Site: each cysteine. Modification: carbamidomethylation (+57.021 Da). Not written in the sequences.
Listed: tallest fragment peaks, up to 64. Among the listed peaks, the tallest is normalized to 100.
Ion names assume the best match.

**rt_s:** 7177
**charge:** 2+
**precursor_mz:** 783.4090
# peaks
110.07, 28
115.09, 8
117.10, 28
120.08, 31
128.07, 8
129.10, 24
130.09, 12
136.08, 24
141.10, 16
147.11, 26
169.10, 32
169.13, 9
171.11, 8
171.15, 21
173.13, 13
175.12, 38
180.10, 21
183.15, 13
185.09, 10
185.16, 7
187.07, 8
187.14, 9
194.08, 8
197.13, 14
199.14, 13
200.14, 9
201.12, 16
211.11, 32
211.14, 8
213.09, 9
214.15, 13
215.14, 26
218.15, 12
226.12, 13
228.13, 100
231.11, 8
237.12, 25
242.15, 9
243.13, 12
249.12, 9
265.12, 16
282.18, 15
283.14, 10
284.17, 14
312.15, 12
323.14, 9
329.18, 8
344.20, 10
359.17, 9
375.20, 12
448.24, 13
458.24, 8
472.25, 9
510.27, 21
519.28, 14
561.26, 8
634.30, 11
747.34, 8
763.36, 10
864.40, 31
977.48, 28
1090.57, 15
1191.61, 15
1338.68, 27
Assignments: y1 +K = 147.11, y2 +A = 218.15, y4 +TE = 448.24, y5 +A = 519.28, y6 +D = 634.30, y7 +E = 763.36, y8 +T = 864.40, y9 +L = 977.48, y10 +L = 1090.57, y11 +T = 1191.61, y12 +F = 1338.68, b2 +VQ = 228.13, b3 +F = 375.20, y1-H2O = 129.10, y1-NH3 = 130.09, y2-NH3 = 201.12, y3-H2O = 329.18, b2-NH3 = 211.11, b4-H2O = 458.24, a2 = 200.14, int. DA = 187.07, int. TL-CO = 187.14, int. TL-H2O = 197.13, int. TL = 215.14, int. FT-H2O = 231.11, int. FT = 249.12, Imm-F = 120.08
Top hit: VQFTLLTEDATEAK (confidence 0.99)
Modifications: none; Formula: C69H112N16O25; Calculated monoisotopic mass: 1564.7985 Da; Error: +3.2 ppm; Share of listed intensity explained: 50%; Bonds covered: 11 of 13; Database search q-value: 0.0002; Taxon: Caenorhabditis elegans; Neutral mass: 1564.803 Da

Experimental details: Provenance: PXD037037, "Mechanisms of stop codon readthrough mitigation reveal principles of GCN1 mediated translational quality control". The study covers Caenorhabditis elegans and Homo sapiens. Digestion was done with trypsin. Fragment spectra were generated by HCD and measured on Q Exactive HF.